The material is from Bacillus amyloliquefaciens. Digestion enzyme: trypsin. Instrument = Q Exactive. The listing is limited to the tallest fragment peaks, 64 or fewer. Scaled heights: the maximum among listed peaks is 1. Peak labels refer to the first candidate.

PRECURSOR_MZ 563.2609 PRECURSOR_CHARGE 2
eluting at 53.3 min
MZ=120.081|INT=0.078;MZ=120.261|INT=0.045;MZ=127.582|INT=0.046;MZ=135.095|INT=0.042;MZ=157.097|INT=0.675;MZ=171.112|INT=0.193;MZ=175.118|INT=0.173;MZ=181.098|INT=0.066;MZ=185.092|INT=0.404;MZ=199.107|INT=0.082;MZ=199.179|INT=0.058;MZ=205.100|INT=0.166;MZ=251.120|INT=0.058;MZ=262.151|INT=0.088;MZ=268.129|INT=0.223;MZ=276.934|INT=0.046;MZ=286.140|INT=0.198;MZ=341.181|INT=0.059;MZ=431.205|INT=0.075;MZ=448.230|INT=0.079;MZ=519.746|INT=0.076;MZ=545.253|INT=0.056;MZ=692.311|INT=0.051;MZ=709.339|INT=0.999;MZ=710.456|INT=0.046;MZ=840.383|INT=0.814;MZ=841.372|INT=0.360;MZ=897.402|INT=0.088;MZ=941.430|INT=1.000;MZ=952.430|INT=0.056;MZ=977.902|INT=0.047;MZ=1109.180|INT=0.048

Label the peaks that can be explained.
{"175.12": "y1", "262.15": "y2", "448.23": "y3", "709.34": "y5", "840.38": "y6", "941.43": "y7", "519.75": "y8++", "185.09": "b2", "286.14": "b3", "431.21": "y3-NH3", "692.31": "y5-NH3", "268.13": "b3-H2O", "157.10": "a2", "171.11": "int. PT-CO", "181.10": "int. PT-H2O", "199.11": "int. PT", "120.08": "imm F"}

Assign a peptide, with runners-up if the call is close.
SPTMFNWSR
ID confidence: 0.99

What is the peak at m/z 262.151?
That's y2 at m/z 262.151, in other words the last 2 residues (SR), charge 1+.